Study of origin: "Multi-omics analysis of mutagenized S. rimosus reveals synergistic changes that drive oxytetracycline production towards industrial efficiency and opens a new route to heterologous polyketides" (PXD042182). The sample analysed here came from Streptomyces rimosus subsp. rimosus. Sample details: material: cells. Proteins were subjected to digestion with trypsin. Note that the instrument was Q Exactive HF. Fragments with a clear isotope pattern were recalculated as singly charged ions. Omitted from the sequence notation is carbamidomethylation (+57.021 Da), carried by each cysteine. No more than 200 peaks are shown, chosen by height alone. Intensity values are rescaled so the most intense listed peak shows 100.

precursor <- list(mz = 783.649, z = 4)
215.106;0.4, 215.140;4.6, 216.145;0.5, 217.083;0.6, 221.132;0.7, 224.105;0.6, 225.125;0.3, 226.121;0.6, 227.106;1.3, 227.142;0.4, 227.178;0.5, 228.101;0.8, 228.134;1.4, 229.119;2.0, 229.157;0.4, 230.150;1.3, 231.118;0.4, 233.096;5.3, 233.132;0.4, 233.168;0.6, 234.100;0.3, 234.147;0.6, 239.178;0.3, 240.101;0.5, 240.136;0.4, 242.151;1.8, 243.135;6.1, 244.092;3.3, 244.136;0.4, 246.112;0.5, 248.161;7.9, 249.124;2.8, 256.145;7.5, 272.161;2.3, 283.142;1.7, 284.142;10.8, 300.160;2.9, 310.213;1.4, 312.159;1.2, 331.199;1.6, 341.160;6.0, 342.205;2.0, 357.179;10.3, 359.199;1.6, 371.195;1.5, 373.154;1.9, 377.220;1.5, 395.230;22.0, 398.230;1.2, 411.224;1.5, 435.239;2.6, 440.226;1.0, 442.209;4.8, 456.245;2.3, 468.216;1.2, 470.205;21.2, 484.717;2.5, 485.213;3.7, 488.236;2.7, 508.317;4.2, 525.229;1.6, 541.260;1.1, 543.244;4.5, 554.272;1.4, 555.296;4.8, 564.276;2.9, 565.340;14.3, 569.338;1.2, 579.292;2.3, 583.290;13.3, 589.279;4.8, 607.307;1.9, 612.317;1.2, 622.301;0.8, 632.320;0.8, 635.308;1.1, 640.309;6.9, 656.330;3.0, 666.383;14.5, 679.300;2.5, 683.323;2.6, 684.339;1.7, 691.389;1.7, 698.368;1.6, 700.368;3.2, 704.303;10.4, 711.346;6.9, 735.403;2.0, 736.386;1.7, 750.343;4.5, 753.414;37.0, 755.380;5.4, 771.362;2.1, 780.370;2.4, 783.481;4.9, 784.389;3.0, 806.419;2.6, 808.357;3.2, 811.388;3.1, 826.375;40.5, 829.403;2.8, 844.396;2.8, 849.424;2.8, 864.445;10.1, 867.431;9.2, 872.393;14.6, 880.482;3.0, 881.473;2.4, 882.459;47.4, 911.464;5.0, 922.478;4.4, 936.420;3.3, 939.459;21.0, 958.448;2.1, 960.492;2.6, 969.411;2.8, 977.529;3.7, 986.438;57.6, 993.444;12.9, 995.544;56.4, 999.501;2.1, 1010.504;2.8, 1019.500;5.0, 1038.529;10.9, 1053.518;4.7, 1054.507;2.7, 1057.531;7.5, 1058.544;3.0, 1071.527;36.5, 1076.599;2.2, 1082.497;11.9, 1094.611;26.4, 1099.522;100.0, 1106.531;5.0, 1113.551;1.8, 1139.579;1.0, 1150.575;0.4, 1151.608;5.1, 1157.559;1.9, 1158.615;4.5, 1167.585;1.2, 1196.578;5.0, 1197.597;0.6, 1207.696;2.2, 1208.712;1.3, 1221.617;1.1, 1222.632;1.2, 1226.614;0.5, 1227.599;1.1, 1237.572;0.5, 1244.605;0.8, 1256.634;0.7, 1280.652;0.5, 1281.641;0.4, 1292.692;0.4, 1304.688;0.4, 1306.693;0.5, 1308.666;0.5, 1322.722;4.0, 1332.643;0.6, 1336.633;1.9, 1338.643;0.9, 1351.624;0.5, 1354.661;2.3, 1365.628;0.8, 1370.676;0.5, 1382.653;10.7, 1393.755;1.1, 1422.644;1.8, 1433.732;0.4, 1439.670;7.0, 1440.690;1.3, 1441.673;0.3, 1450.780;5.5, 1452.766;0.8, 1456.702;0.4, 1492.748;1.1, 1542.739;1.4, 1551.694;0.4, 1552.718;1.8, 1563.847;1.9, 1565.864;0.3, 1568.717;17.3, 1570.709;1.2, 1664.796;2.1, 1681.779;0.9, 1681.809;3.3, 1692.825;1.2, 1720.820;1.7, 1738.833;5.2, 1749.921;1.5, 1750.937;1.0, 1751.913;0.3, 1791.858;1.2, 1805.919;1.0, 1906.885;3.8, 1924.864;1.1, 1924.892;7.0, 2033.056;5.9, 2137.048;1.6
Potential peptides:
* TMAERDPANLPWGELGADIVIESTGIFTK, near certain
Modifications: none; Elemental formula: C139H219N35O45S; Calculated monoisotopic mass: 3130.5645 Da; Bonds covered: 23 of 28; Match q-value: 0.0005; From protein: Glyceraldehyde-3-phosphate dehydrogenase 2 (gap2, A0ABY3Z951); Observed mass: 3130.567 Da
Peak annotations:
- b10, 1099.52
- b9, 986.44
- y9, 995.54
- y8, 882.46
- y7, 753.41
- a10, 1071.53
- y10, 1094.61
- y3, 395.23
- int. PWGE, 470.21
- b14, 1568.72
- b8, 872.39
- y6, 666.38
- y5, 565.34
- int. PWGEL, 583.29
- b10-NH3, 1082.50
- int. PW, 284.14
- b12, 1382.65
- b6, 704.30
- int. GELG, 357.18
- y8-H2O, 864.45
- y2, 248.16
- int. PW-CO, 256.15
- b13, 1439.67
- b18, 1924.89
- int. PWGELG, 640.31
- int. EL, 243.14
- int. PWG, 341.16
- y19, 2033.06
- y14, 1450.78
- b2, 233.10
- b16, 1738.83
- b11, 1196.58
- b5, 589.28
- int. EL-CO, 215.14
- y4, 508.32
- y12, 1322.72
- b18-H2O, 1906.89
- y9-H2O, 977.53
- b9-NH3++, 485.21
- b15, 1681.81
- int. GAD, 244.09
- int. FT, 249.12
- a8, 844.40
- b9-NH3, 969.41
- b12-NH3++, 683.32
- b9-H2O++, 484.72
- a12, 1354.66
- int. TGI, 272.16
- y10-H2O, 1076.60
- y11, 1207.70
- a9, 958.45
- int. DI, 229.12
- int. VIE, 342.21
- y7-H2O, 735.40
- int. WGE, 373.15
- b13-NH3, 1422.64
- int. LGA, 242.15
- int. PAN, 283.14
- b16-H2O, 1720.82
- y7-NH3, 736.39
- b20, 2137.05
- int. ELGA, 371.20
- y17, 1749.92
- y3-H2O, 377.22
- int. NL, 228.13
- y2-H2O, 230.15
- b17-H2O, 1791.86
- y13, 1393.76
- b10-H2O++, 541.26
- y17 iso1, 1750.94
- int. RDPA, 440.23
- b12-NH3, 1365.63
- int. ES, 217.08
- int. EL-CO iso1, 216.15
- b14-NH3, 1551.69
- int. EL iso1, 244.14
- b2 iso1, 234.10
- int. EL-H2O, 225.13